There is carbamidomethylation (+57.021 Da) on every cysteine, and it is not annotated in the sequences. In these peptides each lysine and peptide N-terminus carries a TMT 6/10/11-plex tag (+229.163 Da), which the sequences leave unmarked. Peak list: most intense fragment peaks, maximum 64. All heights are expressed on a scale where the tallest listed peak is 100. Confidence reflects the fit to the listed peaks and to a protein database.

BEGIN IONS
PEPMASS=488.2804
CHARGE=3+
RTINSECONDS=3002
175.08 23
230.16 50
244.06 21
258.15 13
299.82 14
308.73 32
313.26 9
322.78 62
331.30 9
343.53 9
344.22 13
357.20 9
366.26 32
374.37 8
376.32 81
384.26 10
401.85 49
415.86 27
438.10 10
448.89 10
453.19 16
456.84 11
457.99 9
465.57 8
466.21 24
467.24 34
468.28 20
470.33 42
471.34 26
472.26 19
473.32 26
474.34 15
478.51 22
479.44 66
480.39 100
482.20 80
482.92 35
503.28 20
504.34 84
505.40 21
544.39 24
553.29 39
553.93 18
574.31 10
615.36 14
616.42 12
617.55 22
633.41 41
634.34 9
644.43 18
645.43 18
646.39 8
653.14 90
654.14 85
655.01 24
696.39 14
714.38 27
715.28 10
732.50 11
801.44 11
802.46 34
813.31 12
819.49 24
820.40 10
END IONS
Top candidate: REESVEQK, almost certain, 99%
Precursor error: +0.0 ppm
Bond coverage: 6 of 7
Taxon: Homo sapiens
Measured neutral mass: 1461.819 Da
Annotation:
- b6²⁺, 480.39
- y2, 504.34
- y1, 376.32
- b3²⁺, 322.78
- y3, 633.41
- b4²⁺, 366.26
- b5²⁺, 415.86
- b7²⁺, 544.39
- y5, 819.49
- y2 isotope, 505.40
- b3, 644.43
- y3-H2O, 615.36
- b2²⁺, 258.15
- y4, 732.50
- y5 isotope, 820.40
- y3 isotope, 634.34

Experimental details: The sample analysed here came from Homo sapiens. Protease: trypsin. Note that the data were acquired on Orbitrap Fusion with CID fragmentation. The fragment scans are low resolution (about ±0.5 m/z).